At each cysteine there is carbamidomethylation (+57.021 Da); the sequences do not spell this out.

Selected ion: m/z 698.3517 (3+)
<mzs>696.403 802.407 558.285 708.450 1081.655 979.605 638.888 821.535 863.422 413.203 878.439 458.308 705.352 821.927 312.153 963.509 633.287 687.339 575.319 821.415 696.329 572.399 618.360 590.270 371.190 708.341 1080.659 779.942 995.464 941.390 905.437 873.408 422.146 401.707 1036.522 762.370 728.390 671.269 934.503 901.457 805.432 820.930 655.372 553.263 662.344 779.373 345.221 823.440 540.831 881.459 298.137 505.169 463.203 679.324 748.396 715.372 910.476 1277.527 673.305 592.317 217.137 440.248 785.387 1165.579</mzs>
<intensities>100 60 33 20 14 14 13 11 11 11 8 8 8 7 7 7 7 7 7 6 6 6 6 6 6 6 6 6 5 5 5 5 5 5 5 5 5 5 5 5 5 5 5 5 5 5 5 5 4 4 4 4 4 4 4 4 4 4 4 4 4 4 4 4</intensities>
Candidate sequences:
1. AIFSGVATYFSFPFPENAK: 90%
Mods: none; Elemental formula: C102H141N21O27; Theoretical neutral mass: 2092.0306 Da; Mass error: +1.3 ppm; Explained intensity: 24%; Cleavages seen: 6 of 18; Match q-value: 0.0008; Taxon: Arabidopsis thaliana; Specificity: one end was not made by the enzyme
Peaks accounted for: 558.29 y5; 705.35 y6; 802.41 y7; 401.71 y7^2+; 1036.52 y9; 575.32 b6; 910.48 b9; 687.34 y6-18; 785.39 y7-17; 1165.58 y10-18

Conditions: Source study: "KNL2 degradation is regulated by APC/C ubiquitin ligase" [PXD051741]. Species: Arabidopsis thaliana. Sample details: extract: IgG bead affinity purification, in-gel tryptic digest. Cleaved with trypsin. Acquired on maXis.